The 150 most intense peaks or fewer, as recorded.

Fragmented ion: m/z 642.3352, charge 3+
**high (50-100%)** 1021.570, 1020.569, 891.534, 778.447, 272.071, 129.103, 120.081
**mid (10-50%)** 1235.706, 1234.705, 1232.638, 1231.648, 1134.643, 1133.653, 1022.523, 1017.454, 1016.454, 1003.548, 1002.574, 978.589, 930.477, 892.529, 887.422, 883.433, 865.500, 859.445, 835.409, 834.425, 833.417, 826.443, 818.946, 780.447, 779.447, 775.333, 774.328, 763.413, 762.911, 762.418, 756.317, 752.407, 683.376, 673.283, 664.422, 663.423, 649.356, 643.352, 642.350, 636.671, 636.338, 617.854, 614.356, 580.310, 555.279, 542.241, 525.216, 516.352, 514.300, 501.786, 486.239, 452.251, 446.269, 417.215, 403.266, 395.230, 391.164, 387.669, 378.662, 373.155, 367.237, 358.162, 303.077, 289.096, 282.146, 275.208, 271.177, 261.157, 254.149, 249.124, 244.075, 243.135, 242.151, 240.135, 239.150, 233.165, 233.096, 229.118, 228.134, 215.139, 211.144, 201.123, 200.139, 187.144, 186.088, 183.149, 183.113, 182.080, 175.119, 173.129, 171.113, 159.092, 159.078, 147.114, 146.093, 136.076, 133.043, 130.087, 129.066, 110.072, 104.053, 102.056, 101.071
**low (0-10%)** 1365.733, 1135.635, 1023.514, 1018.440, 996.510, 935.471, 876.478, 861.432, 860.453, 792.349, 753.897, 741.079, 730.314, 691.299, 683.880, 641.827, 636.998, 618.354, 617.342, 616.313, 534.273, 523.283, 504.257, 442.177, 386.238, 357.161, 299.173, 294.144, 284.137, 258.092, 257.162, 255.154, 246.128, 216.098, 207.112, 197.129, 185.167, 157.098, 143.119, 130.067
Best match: QC[+57.0215]IGTMTIEIDFLQKK
Reliability: secure
Monoisotopic mass: 1923.9798 Da
Precursor mass error: +2.1 ppm
From protein: Vesicle-fusing ATPase (NSF, P46459)
Protein positions: 90-105
Order not fixed by the main ion series: Q1-C2, G4-T5
Annotation: 101.071 -> a1 | 102.056 -> imm(E) | 104.053 -> imm(M) | 120.081 -> imm(F) | 129.103 -> y1-H2O | 130.087 -> y1-NH3 | 133.043 -> imm(C(cam)) | 143.119 -> int. IG-CO | 147.114 -> y1 | 159.078 -> int. GT | 171.113 -> int. IG | 187.144 -> int. TI-CO | 197.129 -> int. TI-H2O | 201.123 -> int. ID-CO | 215.139 -> int. TI | 229.118 -> int. ID | 233.096 -> int. TM | 242.151 -> int. LQ | 243.135 -> int. IE | 257.162 -> int. QK | 272.071 -> b2-NH3 | 275.208 -> y2 | 289.096 -> b2 | 358.162 -> int. EID | 386.238 -> y3-NH3 | 391.164 -> int. GTMT | 403.266 -> y3 | 442.177 -> b4-NH3 | 446.269 -> y7++ | 501.786 -> y8-H2O++ | 516.352 -> y4 | 542.241 -> b5-H2O | 617.854 -> y10++ | 618.354 -> y10++ isotope | 636.338 -> parent-H2O+++ | 636.671 -> parent-H2O+++ isotope | 663.423 -> y5 | 664.422 -> y5 isotope | 673.283 -> b6-H2O | 683.376 -> y11++ | 683.880 -> y11++ isotope | 691.299 -> b6 | 753.897 -> y13-NH3++ | 762.418 -> y13++ | 774.328 -> b7-H2O | 775.333 -> b7-H2O isotope | 778.447 -> y6 | 779.447 -> y6 isotope | 780.447 -> y6 2nd isotope | 792.349 -> b7 | 818.946 -> y14++ | 887.422 -> b8-H2O | 891.534 -> y7 | 1002.574 -> y8-H2O | 1003.548 -> y8-NH3 | 1016.454 -> b9-H2O | 1017.454 -> b9-H2O isotope | 1020.569 -> y8 | 1021.570 -> y8 isotope | 1133.653 -> y9 | 1234.705 -> y10 | 1235.706 -> y10 isotope | 1365.733 -> y11

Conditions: The sample was taken from Homo sapiens. Conditions of this sample: material: brain tissue; clinical group: idiopathic Parkinson's disease. Enzymatic digestion was performed using trypsin. The instrument was Q Exactive HF, and the fragmentation method was HCD.